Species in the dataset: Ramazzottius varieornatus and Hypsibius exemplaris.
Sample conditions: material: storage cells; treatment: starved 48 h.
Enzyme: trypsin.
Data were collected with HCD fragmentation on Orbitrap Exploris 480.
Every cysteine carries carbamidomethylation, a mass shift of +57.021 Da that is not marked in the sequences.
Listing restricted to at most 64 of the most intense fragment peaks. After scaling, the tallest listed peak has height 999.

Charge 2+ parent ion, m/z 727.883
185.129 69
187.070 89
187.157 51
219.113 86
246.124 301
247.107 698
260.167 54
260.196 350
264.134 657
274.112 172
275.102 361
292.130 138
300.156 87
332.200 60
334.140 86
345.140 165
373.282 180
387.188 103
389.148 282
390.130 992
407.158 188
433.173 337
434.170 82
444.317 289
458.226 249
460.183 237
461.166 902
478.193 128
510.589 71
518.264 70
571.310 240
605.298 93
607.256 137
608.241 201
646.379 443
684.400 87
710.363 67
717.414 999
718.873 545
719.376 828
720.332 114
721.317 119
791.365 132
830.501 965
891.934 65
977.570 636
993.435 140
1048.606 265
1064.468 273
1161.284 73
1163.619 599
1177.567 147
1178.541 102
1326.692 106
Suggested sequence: QYDAFLASDALIK (75%) / QYDAFLASDALLK (25%)
These differ only by I and L, which have the same mass.
Peak identities for the first candidate:
mz,ion
717.41,y_7
390.13,b_3-NH3
830.50,y_8
461.17,b_4-NH3
719.38,precursor-NH3^2+
264.13,a_2
977.57,y_9
1163.62,y_11
718.87,precursor-H2O^2+
646.38,y_6
275.10,b_2-NH3
260.20,y_2
444.32,y_4
389.15,b_3-H2O
1064.47,b_10-H2O
1048.61,y_10
460.18,b_4-H2O
608.24,b_5-NH3
407.16,b_3
373.28,y_3
345.14,ASDA internal
1177.57,b_11-H2O
993.44,b_9-H2O
292.13,b_2
607.26,b_5-H2O
791.37,b_7-H2O
478.19,b_4
721.32,b_6-NH3
720.33,b_6-H2O
1326.69,y_12
387.19,LASD internal
1178.54,b_11-NH3
187.07,DA internal
300.16,DAL internal
334.14,DAF internal
219.11,AF internal
185.13,LA internal
332.20,AFL internal